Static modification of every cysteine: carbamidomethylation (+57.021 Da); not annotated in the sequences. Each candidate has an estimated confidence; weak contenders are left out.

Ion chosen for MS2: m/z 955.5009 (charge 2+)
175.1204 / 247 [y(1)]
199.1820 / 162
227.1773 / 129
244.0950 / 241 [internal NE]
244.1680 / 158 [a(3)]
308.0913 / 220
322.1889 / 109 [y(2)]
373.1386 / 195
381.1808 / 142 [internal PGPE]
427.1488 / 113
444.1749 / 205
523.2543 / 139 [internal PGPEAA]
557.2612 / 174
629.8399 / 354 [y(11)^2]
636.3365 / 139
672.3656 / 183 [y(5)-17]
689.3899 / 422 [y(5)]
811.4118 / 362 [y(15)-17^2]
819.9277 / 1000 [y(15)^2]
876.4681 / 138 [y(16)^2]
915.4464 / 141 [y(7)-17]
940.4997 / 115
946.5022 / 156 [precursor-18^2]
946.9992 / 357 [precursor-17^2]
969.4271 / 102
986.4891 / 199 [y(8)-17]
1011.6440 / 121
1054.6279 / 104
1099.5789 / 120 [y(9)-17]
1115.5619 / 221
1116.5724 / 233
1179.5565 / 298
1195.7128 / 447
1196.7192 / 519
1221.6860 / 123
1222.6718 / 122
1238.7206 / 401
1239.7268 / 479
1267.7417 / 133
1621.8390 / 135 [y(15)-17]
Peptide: SALPGPEAAIANEPNRFR
Probability: 0.90
PTMs: none | Theoretical neutral mass: 1908.9806 Da | Intensity explained: 49% | Cleavages seen: 6 of 17 | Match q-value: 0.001 | Organism: Ixodes scapularis | Precursor neutral mass: 1908.987 Da | Specificity: one end was not made by the enzyme | Residues whose order the peaks leave open: S1-A2, P4-E7, A8-E13, P14-R16

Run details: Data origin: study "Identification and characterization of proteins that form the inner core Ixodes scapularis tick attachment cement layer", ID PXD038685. Species in the dataset: Ixodes scapularis and Oryctolagus cuniculus. Conditions of this sample: extract: urea protein extract, trypsin digest. The proteins underwent trypsin digestion. Instrument: Q Exactive HF.